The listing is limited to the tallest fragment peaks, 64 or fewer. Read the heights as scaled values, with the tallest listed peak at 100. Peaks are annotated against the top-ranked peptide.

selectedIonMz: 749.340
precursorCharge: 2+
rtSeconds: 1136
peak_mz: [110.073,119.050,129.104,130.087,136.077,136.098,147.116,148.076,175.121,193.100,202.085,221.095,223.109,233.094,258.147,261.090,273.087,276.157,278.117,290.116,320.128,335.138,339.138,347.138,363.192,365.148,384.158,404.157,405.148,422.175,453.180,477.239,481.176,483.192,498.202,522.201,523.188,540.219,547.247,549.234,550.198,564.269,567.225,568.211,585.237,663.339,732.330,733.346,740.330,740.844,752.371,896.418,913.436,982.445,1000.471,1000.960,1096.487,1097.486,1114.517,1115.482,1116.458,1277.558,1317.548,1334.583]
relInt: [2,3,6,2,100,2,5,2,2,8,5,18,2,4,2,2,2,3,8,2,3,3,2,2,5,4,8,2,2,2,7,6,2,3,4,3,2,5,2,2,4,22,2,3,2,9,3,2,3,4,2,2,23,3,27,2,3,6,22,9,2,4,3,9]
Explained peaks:
129.10 y1-H2O
130.09 y1-NH3
136.08 immonium Y
147.12 y1
193.10 a2
202.09 internal NS
221.10 b2
258.15 y2-H2O
276.16 y2
278.12 internal YN
335.14 internal GYN
347.14 internal YNS-H2O
363.19 y3
365.15 internal YNS
384.16 b3
422.18 internal GYNS
477.24 y4
481.18 b4-NH3
498.20 b4
547.25 y5-NH3
564.27 y5
567.23 b5-H2O
568.21 b5-NH3
585.24 b5
663.34 y6
733.35 y7-NH3
740.33 precursor-H2O^2
896.42 y8-NH3
913.44 y8
982.45 y9-H2O
1000.47 y9
1096.49 y10-H2O
1097.49 y10-NH3
1114.52 y10
1334.58 y12
What it could be:
  YGYNSYSVSNSEK (0.99)
Chemical formula: C65H92N16O25
Intensity explained: 80%
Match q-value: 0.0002
Source protein: Cathepsin B (CTSB, P07858)
Organism: Homo sapiens
Observed mass: 1496.665 Da
Residues the ladder does not order: Y6-S7

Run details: Material from Homo sapiens was analysed. The protein sample was treated with trypsin for digestion. Spectra were recorded on Q Exactive using HCD fragmentation.